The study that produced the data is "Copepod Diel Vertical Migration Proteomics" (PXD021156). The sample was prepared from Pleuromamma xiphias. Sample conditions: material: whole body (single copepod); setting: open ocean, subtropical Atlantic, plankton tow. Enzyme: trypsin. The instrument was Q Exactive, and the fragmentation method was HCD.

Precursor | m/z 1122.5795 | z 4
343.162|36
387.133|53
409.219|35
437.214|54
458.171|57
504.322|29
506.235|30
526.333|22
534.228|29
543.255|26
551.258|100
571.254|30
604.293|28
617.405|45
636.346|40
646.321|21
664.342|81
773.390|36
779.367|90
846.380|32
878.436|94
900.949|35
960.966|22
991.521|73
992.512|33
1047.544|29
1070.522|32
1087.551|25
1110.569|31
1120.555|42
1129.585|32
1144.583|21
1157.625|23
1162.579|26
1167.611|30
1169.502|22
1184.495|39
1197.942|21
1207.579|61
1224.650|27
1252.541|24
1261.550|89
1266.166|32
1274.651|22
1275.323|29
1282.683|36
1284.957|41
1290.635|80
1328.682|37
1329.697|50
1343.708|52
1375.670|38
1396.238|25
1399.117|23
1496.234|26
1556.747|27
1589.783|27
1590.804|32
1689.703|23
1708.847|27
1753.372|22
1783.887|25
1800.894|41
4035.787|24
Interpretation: LGEHNIDVLEGNEQFINAAK(+6)IITHPNFNGNTLDNDIMLIK(+6)
Confidence: low, 60%
Could also be: none
What each peak is: 551.258 = b5; 878.436 = b8; 779.367 = b7; 664.342 = b6; 991.521 = b9; 437.214 = b4; 1120.555 = b10; 636.346 = a6; 343.162 = internal-NID; 409.219 = a4; 534.228 = b5-NH3; 1275.323 = y34^3; 646.321 = b12^2